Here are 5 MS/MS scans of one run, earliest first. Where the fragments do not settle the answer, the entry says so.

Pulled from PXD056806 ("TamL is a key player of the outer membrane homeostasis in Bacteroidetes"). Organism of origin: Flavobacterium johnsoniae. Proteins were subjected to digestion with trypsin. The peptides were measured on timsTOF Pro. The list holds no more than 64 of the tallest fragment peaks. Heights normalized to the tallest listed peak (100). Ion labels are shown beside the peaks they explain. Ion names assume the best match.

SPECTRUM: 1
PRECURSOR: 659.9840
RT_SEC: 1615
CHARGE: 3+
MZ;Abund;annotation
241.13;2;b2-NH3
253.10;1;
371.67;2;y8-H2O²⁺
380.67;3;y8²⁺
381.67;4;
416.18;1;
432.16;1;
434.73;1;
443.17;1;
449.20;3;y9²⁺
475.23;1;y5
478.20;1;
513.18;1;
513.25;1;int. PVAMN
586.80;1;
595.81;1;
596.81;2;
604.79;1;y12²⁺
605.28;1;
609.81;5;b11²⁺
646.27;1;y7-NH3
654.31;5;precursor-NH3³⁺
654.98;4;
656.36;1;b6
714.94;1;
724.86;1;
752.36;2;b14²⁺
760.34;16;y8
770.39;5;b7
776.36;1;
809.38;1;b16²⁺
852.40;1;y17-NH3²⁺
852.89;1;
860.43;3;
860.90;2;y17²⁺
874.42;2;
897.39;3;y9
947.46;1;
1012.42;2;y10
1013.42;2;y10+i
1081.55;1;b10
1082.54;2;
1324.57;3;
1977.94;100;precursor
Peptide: TRPVAMNPVDHPMGGGEGR (prob. 90%)

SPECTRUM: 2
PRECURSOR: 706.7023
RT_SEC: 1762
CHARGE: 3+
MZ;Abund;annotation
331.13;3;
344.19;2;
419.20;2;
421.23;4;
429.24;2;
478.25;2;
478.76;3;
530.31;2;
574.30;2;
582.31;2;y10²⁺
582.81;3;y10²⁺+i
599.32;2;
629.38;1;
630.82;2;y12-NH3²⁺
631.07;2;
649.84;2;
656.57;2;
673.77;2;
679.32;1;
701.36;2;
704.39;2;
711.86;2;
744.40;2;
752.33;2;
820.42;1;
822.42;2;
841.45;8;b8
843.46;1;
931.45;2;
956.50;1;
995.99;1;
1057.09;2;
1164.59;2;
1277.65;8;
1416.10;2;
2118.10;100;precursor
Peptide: GNLLISNEGGGLDIYNLIDK (prob. 60%)

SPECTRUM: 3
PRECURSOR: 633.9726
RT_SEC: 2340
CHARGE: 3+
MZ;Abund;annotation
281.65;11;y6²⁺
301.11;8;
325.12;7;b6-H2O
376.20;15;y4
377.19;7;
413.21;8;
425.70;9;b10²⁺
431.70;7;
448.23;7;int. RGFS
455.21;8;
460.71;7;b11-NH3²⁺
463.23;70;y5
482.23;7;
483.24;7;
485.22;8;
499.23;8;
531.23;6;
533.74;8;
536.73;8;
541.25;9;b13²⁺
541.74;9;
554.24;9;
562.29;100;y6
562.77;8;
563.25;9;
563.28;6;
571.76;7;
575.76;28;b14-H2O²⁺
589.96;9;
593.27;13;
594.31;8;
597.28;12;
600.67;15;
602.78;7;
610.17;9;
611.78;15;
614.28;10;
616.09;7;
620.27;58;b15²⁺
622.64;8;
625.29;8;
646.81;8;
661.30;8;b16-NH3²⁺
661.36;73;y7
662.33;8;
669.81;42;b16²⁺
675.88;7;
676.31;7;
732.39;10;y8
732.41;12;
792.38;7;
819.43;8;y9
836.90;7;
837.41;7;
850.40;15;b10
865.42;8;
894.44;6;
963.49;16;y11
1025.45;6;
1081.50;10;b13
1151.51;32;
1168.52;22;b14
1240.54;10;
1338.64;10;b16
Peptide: GGGGGGFRGFSSGSAVVSGGSR (prob. 90%)

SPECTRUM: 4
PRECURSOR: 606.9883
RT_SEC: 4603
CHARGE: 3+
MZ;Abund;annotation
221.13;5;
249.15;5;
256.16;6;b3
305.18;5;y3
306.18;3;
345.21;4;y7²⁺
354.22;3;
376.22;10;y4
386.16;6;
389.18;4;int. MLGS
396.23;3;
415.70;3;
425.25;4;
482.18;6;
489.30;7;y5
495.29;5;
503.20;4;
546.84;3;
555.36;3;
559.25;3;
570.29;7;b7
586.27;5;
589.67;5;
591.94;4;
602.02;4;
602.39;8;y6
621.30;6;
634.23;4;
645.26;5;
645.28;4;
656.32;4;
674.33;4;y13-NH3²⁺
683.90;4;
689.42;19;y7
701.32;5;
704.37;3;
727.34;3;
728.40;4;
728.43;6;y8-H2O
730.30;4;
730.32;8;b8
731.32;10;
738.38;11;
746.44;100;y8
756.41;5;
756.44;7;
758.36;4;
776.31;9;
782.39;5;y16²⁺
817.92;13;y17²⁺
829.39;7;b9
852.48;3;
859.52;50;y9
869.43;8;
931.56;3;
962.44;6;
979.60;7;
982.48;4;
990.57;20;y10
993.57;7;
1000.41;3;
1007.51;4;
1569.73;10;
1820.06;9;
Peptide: AIAAGADC(cam)VMLGSLLAGTK (prob. 99%)

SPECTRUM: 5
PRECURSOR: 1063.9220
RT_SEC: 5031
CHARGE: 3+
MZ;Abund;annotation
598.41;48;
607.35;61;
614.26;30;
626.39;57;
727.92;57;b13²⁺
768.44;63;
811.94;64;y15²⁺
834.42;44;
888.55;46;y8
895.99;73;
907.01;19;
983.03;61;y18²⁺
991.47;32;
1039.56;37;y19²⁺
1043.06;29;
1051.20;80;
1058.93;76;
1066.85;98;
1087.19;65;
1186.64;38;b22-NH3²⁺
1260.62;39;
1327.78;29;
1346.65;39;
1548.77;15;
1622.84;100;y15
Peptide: ISQLDKNTLVITQIPFSTNTSSLIDSILK (prob. 60%)